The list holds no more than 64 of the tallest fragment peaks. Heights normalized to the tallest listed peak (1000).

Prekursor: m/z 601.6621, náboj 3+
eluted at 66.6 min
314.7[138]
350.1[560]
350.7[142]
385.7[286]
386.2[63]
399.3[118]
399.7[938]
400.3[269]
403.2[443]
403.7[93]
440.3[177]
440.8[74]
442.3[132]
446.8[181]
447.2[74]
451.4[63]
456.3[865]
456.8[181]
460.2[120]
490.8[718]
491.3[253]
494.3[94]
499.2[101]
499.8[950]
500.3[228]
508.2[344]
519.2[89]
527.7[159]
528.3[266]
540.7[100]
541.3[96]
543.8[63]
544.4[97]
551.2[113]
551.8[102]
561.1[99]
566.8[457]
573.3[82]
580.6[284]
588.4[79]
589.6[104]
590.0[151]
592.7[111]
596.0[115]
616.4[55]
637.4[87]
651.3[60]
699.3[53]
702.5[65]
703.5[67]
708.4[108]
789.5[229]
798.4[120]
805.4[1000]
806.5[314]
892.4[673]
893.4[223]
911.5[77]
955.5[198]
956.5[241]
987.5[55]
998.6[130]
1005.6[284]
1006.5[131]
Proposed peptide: [TMTpro]-HADAVLSPGAYLER
Est. probability: 0.99
Modified residues: a TMTpro tag on the N-terminus; Elemental formula: C74[13C]7H128N20[15N]2O24; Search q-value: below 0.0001; Protein: Trans-aconitate 2-methyltransferase (tam, A0A291QA42); Taxon: Streptomyces formicae
What each peak is:
  314.7 b3++
  350.1 b4++
  399.3 y3-H2O
  399.7 b5++
  403.2 y7++
  442.3 b1
  446.8 y8++
  456.3 b6++
  490.8 b7-H2O++
  499.8 b7++
  543.8 y10-H2O++
  588.4 y11++
  596.0 parent-H2O+++
  651.3 y5
  699.3 b4
  708.4 y6
  798.4 b5
  805.4 y7
  806.5 y7 isotope
  892.4 y8
  893.4 y8 isotope
  911.5 b6
  987.5 y9-H2O
  998.6 b7
  1005.6 y9
  1006.5 y9 isotope

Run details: The sample derives from Streptomyces formicae. enzyme=trypsin. MS instrument: Orbitrap Eclipse | fragmentation: CID. Fragments were measured at unit resolution, so match them within 0.5 m/z.